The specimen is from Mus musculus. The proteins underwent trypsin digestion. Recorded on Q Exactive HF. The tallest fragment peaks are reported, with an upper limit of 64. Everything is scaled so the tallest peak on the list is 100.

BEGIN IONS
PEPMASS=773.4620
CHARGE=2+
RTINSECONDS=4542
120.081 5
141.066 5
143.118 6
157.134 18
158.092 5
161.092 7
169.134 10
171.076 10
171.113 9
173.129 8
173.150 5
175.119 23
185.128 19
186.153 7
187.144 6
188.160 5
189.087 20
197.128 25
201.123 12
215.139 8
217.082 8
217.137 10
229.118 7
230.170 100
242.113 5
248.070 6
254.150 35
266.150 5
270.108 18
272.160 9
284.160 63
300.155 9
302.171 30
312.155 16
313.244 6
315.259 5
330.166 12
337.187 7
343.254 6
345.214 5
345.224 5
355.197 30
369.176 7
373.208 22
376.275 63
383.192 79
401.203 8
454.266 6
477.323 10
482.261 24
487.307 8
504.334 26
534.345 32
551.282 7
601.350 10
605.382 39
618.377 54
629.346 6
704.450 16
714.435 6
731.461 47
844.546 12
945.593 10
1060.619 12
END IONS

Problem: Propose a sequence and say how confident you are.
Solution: TSIAIDTIINQK(+229.16)
Chance of being right: 0.90

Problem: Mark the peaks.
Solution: 230.170 cleaved tag, 284.160 b3-H2O, 376.275 y1, 618.377 y3, 731.461 y4, 254.150 internal-SIA-H2O, 355.197 b4-H2O, 302.171 b3, 504.334 y2, 373.208 b4, 189.087 b2, 312.155 internal-IDT-H2O, 844.546 y5, 330.166 internal-IDT, 1060.619 y7, 945.593 y6, 601.350 y3-NH3, 171.076 b2-H2O, 272.160 internal-SIA, 300.155 internal-AID, 487.307 y2-NH3, 401.203 internal-AIDT, 161.092 a2, 714.435 y4-NH3, 345.214 a4

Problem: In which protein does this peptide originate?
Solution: ATP synthase F(1) complex subunit alpha, mitochondrial (Atp5f1a, Q03265), residues 219 to 230.

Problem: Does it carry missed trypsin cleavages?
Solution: None present.